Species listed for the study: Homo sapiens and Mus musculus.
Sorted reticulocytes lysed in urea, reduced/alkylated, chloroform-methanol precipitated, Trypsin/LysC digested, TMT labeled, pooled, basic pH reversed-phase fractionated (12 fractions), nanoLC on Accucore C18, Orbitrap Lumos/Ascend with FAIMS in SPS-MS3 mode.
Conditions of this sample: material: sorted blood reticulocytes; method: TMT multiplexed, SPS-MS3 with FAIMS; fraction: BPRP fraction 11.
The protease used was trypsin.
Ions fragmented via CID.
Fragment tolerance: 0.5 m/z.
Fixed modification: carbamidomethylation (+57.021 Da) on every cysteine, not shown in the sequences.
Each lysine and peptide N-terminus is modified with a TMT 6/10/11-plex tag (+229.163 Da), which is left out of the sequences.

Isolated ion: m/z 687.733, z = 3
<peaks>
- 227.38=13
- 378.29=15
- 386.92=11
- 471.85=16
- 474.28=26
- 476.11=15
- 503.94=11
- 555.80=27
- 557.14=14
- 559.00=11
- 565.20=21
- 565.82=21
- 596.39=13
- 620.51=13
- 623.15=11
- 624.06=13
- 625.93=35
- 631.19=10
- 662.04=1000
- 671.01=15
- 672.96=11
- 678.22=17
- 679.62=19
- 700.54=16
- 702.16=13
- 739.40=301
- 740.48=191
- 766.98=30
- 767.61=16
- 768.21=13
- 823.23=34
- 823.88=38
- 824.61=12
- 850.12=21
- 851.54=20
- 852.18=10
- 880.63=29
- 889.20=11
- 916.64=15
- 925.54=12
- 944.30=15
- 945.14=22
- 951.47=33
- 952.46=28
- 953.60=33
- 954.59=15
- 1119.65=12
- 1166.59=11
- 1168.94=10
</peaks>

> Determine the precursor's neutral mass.
2060.177 Da [(m/z − 1.00728) × 3].

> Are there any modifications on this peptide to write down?
No, none to report.

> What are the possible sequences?
MLSRPQPAPDPLLLQR (confidence 99%)

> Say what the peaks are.
y(6) 739.40, y(8) 951.47, b(2) 474.28, b(8)^2 555.80, b(10)^2 662.04, b(12)^2 766.98, b(13)^2 823.88